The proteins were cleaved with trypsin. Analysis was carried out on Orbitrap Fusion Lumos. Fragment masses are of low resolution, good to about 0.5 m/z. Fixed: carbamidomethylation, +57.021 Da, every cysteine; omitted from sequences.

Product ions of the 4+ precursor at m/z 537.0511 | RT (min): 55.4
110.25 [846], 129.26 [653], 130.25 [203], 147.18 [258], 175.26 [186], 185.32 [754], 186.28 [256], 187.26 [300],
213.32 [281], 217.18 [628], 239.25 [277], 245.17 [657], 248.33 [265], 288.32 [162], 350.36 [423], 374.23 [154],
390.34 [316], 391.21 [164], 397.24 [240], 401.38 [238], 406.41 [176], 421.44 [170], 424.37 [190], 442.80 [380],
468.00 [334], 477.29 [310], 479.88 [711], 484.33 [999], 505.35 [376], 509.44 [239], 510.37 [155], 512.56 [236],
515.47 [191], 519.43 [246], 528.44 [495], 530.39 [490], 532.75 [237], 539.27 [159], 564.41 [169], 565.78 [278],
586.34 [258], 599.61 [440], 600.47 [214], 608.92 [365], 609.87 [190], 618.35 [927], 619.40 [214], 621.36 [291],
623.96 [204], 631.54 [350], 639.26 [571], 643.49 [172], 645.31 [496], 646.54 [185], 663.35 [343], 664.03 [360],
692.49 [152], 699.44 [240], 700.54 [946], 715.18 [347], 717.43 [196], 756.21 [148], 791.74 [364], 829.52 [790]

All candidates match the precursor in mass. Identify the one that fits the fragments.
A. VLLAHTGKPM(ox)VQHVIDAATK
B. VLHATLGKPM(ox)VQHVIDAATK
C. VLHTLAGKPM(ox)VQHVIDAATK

C

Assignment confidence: 99%
Marked peaks: 618.35 [y6] | 110.25 [H immonium] | 185.32 [a2] | 129.26 [y1-H2O] | 645.31 [y18³⁺] | 599.61 [y17³⁺] | 350.36 [b3] | 442.80 [y12³⁺] | 505.35 [y5] | 791.74 [y15²⁺] | 715.18 [b13²⁺] | 663.35 [y12²⁺] | 390.34 [y4] | 477.29 [b13³⁺] | 213.32 [b2] | 248.33 [y2] | 147.18 [y1] | 586.34 [b16³⁺] | 699.44 [y7-H2O] | 619.40 [y6+i] | 717.43 [y7] | 564.41 [b5] | 692.49 [b7]